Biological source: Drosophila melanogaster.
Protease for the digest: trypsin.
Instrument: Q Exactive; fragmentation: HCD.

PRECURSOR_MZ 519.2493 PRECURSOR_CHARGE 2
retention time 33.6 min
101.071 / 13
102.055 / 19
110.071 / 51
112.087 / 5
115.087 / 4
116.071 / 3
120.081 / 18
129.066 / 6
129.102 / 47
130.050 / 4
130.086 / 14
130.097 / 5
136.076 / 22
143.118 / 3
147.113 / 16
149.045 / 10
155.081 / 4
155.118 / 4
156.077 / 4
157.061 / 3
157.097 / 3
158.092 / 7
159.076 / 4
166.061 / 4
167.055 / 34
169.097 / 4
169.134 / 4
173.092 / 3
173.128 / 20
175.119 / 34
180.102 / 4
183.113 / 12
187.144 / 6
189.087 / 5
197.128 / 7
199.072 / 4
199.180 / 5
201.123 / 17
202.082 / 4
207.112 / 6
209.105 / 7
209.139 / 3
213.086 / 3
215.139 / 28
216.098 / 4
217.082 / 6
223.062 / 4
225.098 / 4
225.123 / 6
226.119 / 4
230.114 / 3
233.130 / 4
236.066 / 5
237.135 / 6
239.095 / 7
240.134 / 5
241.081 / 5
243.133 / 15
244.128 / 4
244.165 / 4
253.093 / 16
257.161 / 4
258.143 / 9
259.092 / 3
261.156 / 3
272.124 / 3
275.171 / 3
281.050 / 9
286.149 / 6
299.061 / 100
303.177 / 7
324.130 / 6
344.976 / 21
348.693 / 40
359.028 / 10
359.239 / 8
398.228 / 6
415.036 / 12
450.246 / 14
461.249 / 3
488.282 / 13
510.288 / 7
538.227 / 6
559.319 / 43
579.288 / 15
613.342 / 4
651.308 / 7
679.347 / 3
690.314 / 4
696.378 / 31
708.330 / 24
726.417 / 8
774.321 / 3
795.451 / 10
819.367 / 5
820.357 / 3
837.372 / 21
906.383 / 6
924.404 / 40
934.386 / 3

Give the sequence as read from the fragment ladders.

The precursor is at m/z 519.2493, its charge is 2+, and its neutral mass is 1036.484 Da.

y series (read from the C-terminus; start 19.018, water plus a proton):
y1 175.119: +156.101 = R
y2 303.177: +128.058 = Q
y3 450.246: +147.069 = F
y4 579.288: +129.042 = E
y5 708.330: +129.042 = E
y6 837.372: +129.042 = E
y7 924.404: +87.032 = S
How far from the last y ion to MH+? 113.09 = L/I

Match: LSEEEFQR, calculated mass 1036.483 Da. The ladders do not distinguish L from I.

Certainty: 99%
Fragment annotation: 101.071 immonium Q | 102.055 immonium E | 112.087 immonium R-NH3 | 120.081 immonium F | 158.092 y1-NH3 | 173.128 a2 | 175.119 y1 | 183.113 b2-H2O | 201.123 b2 | 286.149 y2-NH3 | 303.177 y2 | 450.246 y3 | 579.288 y4 | 690.314 y5-H2O | 708.330 y5 | 819.367 y6-H2O | 837.372 y6 | 924.404 y7